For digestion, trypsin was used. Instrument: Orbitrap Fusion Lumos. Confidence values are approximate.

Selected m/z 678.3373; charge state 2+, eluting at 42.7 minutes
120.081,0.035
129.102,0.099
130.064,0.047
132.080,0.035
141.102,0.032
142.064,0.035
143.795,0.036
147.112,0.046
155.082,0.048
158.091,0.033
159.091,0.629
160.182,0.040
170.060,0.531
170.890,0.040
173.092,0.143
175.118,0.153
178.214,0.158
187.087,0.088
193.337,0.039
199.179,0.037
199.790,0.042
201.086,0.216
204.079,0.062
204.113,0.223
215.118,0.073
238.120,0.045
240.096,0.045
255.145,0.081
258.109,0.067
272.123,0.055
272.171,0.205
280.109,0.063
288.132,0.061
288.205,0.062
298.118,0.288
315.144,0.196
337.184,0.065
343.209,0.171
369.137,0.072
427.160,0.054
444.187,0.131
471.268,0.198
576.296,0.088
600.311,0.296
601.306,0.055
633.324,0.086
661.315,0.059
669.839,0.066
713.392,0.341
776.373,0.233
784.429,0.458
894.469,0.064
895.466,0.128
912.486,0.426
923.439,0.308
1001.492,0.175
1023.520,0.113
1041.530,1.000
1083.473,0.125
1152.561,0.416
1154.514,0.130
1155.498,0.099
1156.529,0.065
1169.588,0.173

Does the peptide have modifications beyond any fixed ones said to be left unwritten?
No, nothing to report.

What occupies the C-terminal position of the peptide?
Arginine [R].

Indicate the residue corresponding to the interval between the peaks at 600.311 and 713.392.
gap=113.081; residue=leucine or isoleucine (L/I); residue mass=113.084

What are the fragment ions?
175.118 y_1 +R, 272.171 y_2 +P, 343.209 y_3 +A, 471.268 y_4 +Q, 600.311 y_5 +E, 713.392 y_6 +L, 784.429 y_7 +A, 912.486 y_8 +Q, 1041.530 y_9 +E, 1169.588 y_10 +Q, 315.144 b_2 +WQ, 444.187 b_3 +E, 158.091 y_1-NH3, 255.145 y_2-NH3, 894.469 y_8-H2O, 895.466 y_8-NH3, 1023.520 y_9-H2O, 1152.561 y_10-NH3, 576.296 y_10-H2O^2, 298.118 b_2-NH3, 427.160 b_3-NH3, 240.096 int(QE-H2O), 258.109 int(QE), 159.091 imm. W

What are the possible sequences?
WQEQALEQAPR
Match confidence: secure
Looks chimeric with: AEAC[Carbamidomethyl]FVNC[Carbamidomethyl]VER, charge 2, m/z 677.80; its peaks: 201.086 b_2, 272.123 b_3, 776.373 y_6, 923.439 y_7, 1083.473 y_8